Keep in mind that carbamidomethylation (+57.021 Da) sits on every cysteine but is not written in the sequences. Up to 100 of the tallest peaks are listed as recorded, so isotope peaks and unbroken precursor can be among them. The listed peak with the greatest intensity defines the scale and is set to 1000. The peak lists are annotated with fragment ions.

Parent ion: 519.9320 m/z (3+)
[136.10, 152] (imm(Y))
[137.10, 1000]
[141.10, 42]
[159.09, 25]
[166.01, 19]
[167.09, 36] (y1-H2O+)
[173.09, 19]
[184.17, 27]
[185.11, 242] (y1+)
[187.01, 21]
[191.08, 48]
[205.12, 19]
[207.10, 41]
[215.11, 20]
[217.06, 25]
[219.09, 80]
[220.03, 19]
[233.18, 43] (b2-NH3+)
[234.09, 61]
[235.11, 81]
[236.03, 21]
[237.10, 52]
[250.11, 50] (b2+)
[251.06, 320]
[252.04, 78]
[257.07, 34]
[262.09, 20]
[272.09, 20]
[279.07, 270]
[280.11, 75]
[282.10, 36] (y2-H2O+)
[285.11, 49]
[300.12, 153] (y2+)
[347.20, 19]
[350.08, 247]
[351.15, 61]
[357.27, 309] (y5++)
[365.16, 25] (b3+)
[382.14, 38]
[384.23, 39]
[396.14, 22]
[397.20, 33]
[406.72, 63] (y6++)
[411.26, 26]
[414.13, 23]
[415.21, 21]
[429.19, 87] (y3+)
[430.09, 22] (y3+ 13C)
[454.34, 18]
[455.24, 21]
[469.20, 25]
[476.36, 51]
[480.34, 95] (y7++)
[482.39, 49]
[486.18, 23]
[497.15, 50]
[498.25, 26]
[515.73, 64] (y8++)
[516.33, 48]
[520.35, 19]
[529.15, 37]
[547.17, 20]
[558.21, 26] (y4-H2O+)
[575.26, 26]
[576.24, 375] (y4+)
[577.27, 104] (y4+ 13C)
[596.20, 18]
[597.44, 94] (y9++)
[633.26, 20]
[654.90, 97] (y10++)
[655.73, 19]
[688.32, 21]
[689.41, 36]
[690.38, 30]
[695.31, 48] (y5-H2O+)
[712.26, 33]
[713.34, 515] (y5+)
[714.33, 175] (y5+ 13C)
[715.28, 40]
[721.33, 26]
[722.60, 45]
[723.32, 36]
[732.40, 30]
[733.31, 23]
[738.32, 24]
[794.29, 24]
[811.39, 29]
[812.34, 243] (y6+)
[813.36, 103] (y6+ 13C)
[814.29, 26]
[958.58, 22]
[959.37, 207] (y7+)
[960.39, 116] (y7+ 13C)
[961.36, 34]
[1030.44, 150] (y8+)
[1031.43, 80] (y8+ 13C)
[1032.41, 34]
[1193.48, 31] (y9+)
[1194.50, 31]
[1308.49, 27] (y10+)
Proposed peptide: LK(+8)DYAFVHFEDR(+10) (firm, 99%)
Modified residues: a heavy SILAC label on K2 and a heavy SILAC label on R12
Formula: C60[13C]12H102N12[15N]6O20
Calculated monoisotopic mass: 1556.7742 Da
Mass error: -0.0 ppm
Bonds covered: 10 of 11
Protein: Heterogeneous nuclear ribonucleoprotein R (HNRNPR, O43390)
Protein positions: 373-384
Species: Homo sapiens
Measured neutral mass: 1556.774 Da
Residues the ladder does not order: L1-K2

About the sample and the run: The sample analysed here came from Homo sapiens. Which instrument? Orbitrap Fusion. MS2 resolution: low (0.5 m/z tolerance).